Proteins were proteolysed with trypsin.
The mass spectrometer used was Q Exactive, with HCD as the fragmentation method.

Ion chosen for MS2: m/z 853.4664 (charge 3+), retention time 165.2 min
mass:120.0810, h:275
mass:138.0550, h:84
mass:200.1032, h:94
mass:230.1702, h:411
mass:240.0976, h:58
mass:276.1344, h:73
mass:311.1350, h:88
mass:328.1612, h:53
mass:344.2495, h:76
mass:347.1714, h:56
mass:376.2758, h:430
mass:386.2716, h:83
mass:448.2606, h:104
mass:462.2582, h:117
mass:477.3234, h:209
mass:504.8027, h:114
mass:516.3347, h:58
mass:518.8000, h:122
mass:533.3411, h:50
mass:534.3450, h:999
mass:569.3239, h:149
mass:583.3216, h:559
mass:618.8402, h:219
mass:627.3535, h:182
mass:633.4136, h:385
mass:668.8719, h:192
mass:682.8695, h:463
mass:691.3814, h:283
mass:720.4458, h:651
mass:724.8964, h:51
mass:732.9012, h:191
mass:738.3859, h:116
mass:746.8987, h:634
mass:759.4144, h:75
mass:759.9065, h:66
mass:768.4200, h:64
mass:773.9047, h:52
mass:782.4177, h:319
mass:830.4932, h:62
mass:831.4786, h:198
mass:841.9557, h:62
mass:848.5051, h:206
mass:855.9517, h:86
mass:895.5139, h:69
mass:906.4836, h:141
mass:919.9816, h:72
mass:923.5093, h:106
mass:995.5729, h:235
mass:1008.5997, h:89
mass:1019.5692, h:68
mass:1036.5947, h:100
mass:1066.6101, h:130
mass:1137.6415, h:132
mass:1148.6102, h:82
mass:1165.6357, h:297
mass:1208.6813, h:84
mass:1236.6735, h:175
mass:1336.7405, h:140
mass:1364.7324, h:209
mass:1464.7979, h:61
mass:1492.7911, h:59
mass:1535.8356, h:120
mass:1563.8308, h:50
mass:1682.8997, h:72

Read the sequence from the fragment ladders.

The precursor m/z of 853.4664 at charge 3+ translates to a neutral mass of 2557.377 Da.

In the y series, reading runs from the C-terminus and begins at water plus a proton (19.018):
y1 376.2758: +357.2580 = K(+229.16)
y2 477.3234: +101.0476 = T
y3 534.3450: +57.0216 = G
y4 633.4136: +99.0686 = V
y5 720.4458: +87.0322 = S
y6 848.5051: +128.0593 = Q
y7 995.5729: +147.0678 = F
y8 1066.6101: +71.0372 = A
MH+ exceeds the last y ion by 1491.77, corresponding to a gap that this step does not resolve

Starting from a proton (1.007), the b series reads from the N-terminus:
b1 386.2716: +385.2643 = R with the terminal +229.16
b? 923.5093: +537.2377 = a gap that this step does not resolve
b? 1036.5947: +113.0854 = L/I
b? 1165.6357: +129.0410 = E
b? 1236.6735: +71.0378 = A
b? 1364.7324: +128.0589 = Q
b? 1492.7911: +128.0587 = Q
b? 1563.8308: +71.0397 = A

What the steps support is (tmt)-R{537.2377}LEAQQAFQSVGTK(tmt); they leave the rest open. Leu and Ile weigh the same, so both are written L.

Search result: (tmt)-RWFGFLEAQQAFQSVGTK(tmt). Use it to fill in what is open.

537.2377: WFGF, 537.238 by calculation
Its calculated mass is 2557.385 Da, and the precursor gives 2557.377.

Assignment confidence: 99%
Peak identities: y3 at 534.3450; y5 at 720.4458; b10++ at 746.8987; b7++ at 583.3216; b9++ at 682.8695; y1 at 376.2758; whole tag at 230.1702; y4 at 633.4136; b11++ at 782.4177; b7 at 1165.6357; Imm-F at 120.0810; y7 at 995.5729; b8++ at 618.8402; y2 at 477.3234; b9 at 1364.7324; y6 at 848.5051; y6-NH3 at 831.4786; b8 at 1236.6735; b5-NH3 at 906.4836; a9 at 1336.7405; a7 at 1137.6415; y8 at 1066.6101; b6++ at 518.8000; a11 at 1535.8356; b5++ at 462.2582; b10-NH3++ at 738.3859; b5 at 923.5093; b6 at 1036.5947; internal-AQ at 200.1032; a6 at 1008.5997; b12++ at 855.9517; a8 at 1208.6813; b1 at 386.2716; b7-NH3 at 1148.6102; b4-NH3 at 759.4144; internal-FQ at 276.1344; b13++ at 919.9816; a5 at 895.5139; b6-NH3 at 1019.5692; y6-H2O at 830.4932; a10 at 1464.7979; b10 at 1492.7911; y3-H2O at 516.3347; internal-QAF at 347.1714; internal-AQQ at 328.1612; b11-NH3++ at 773.9047; b11 at 1563.8308